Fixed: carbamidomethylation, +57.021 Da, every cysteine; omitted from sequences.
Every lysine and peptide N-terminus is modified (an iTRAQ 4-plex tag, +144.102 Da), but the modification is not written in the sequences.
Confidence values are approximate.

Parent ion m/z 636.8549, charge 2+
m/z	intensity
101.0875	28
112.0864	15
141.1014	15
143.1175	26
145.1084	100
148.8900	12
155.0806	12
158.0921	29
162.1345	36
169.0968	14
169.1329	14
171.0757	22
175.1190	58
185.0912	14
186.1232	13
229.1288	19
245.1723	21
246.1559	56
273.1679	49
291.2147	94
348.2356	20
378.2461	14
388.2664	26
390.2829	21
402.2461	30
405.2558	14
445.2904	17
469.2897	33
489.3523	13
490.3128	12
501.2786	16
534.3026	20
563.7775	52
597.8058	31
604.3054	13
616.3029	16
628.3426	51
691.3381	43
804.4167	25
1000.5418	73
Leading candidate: QPVLSQTEAR (confidence 0.99)
Mods: only the fixed ones | Chemical formula: C51[13C]3H93N16[15N]O18 | Calculated monoisotopic mass: 1271.6955 Da | Error: -0.2 ppm | Explained intensity: 49% | Bonds covered: 6 of 9 | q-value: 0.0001 | Protein match: Proteasome subunit beta type-4 (PSMB4, P28070) | Neutral mass: 1271.695 Da | Order not shown by the fragments: P2-V3, Q6-E8
Assigned peaks:
mz,ion
112.0864,imm. R-NH3
145.1084,tag ion
158.0921,y1-NH3
175.1190,y1
229.1288,y2-NH3
245.1723,a1
246.1559,y2
273.1679,b1
469.2897,b3
604.3054,y5
628.3426,precursor-NH3^2+
691.3381,y6
804.4167,y7
1000.5418,y9

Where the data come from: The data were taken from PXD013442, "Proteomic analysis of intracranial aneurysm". The sample comes from Homo sapiens. Sample details: material: brain vessel tissue; groups in itraq mix: control and three intracranial aneurysm subgroups (pooled). Cleaved with trypsin. Instrument: LTQ Orbitrap; fragmentation: HCD.